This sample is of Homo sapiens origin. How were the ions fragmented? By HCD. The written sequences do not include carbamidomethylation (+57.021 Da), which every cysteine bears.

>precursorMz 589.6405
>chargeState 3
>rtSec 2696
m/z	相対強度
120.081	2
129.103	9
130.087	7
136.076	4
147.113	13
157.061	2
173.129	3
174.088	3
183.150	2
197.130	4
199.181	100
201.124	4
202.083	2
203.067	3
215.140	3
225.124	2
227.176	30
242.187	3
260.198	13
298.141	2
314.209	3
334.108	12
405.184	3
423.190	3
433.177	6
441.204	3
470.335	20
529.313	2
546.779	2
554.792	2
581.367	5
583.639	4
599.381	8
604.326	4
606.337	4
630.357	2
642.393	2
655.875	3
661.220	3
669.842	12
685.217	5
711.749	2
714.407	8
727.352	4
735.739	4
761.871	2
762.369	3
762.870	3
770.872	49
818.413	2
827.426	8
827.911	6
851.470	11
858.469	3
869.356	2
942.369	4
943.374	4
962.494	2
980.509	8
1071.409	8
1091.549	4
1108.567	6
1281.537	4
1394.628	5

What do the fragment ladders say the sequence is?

The precursor is at m/z 589.6405, its charge is 3+, and its neutral mass is 1765.900 Da.

y series, read from the C-terminus, starting from water plus a proton (19.018):
y1 147.113: +128.095 = K
y2 260.198: +113.085 = L/I
y4 470.335: +210.137 = possibly L/I + P
y5 599.381: +129.046 = E
y6 714.407: +115.026 = D
y7 851.470: +137.063 = H
y8 980.509: +129.039 = E
y9 1108.567: +128.058 = Q
Subtract the last y ion from the whole peptide (MH+): 658.34 = an open gap

b ions, from the N-terminus, starting at a proton (1.007):
b2 227.176: +226.169 = possibly L/I + L/I
b3 314.209: +87.033 = S
b? 1394.628: +1080.419 = an open gap
Difference between MH+ less water and the last b ion: 354.27 = an open gap

Across the two ladders, b 314.209 to the complement of y 1108.567: 345.14 = an open gap
Across the two ladders, b 1394.628 to the complement of y 470.335: 97.05 = P
Across the two ladders, b 1394.628 to the complement of y 260.198: 113.09 = L/I

Result: [gap 226.169]S[gap 345.14]QEHDEPLLK, incomplete where a mass is shown. Mass does not tell L from I, so L stands for either.

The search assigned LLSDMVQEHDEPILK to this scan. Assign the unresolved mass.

226.169 Da is LL, whose residues add up to 226.168.
345.14 Da is DMV, whose residues add up to 345.136.
The whole peptide comes to 1765.892 Da, against 1765.900 measured.

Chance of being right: 0.99
Fragment matches: {"129.103": "y1-H2O", "130.087": "y1-NH3", "147.113": "y1", "173.129": "internal LS-CO", "199.181": "a2", "201.124": "internal LS", "203.067": "internal SD", "227.176": "b2", "242.187": "y2-H2O", "260.198": "y2", "314.209": "b3", "334.108": "internal SDM", "433.177": "internal SDMV", "470.335": "y4", "554.792": "y9²⁺", "581.367": "y5-H2O", "583.639": "precursor-H2O³⁺", "599.381": "y5", "604.326": "y10²⁺", "669.842": "y11²⁺", "714.407": "y6", "727.352": "y12²⁺", "761.871": "y13-H2O²⁺", "762.369": "y13-H2O²⁺ iso1", "762.870": "y13-H2O²⁺ iso2", "770.872": "y13²⁺", "818.413": "y14-H2O²⁺", "851.470": "y7", "962.494": "y8-H2O", "980.509": "y8", "1091.549": "y9-NH3", "1108.567": "y9", "1394.628": "b12"}